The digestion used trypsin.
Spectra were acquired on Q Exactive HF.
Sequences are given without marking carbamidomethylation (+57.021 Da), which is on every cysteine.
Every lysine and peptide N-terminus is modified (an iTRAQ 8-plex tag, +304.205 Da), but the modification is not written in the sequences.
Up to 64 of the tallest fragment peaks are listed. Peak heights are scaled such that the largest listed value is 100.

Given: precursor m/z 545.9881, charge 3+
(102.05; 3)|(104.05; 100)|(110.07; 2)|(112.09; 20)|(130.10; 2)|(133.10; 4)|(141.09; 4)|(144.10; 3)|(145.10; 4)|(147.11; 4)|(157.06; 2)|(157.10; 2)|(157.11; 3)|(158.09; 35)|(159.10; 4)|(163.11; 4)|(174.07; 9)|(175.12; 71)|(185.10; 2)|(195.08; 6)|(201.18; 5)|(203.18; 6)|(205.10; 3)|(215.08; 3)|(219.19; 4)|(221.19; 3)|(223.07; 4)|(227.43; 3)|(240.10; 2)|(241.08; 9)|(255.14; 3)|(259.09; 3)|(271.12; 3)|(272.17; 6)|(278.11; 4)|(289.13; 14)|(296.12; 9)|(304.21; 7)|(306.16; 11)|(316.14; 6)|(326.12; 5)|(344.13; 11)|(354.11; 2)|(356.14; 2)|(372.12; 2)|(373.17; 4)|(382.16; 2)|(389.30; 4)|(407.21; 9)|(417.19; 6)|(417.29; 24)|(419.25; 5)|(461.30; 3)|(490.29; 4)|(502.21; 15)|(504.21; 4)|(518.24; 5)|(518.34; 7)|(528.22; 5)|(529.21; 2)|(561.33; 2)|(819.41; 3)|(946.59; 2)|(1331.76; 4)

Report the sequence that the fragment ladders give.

Since the precursor at m/z 545.9881 has charge 3+, its neutral mass is 1634.942 Da.

y-ion series, C-terminus onward, starting at 19.018 (water plus a proton):
y1 175.12: +156.10 = R
y2 272.17: +97.05 = P
y? 946.59: +674.42 = a stretch that the mass alone does not identify
Difference between MH+ and the last y ion: 689.36 = a stretch that the mass alone does not identify

b ladder as read from the N-terminus, with a proton (1.007) as the base:
b1 419.25: +418.24 = N with the terminal +304.21
b2 490.29: +71.04 = A
b3 561.33: +71.04 = A
b5 819.41: +258.08 = perhaps E + E

The complement of y 946.59 lies 129.04 from b 561.33: E
The complement of y 946.59 lies 129.04 from b 819.41: E
The complement of y 272.17 lies 545.38 from b 819.41: possibly K(+304.21) + L/I

Combined: NAAEE(545.38 Da)PR. These steps give only the mass of each gap.

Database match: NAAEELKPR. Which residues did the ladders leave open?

Gap 545.38 -> LK(itraq8) (545.384)
Whole peptide: calculated 1634.957 Da, measured 1634.942.

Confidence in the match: 0.98
Assignments: y1 at 175.12, y2 at 272.17, y5 at 946.59, b1 at 419.25, b2 at 490.29, b3 at 561.33, b5 at 819.41, y1-H2O at 157.11, y1-NH3 at 158.09, y2-NH3 at 255.14, imm(E) at 102.05, imm(R-NH3) at 112.09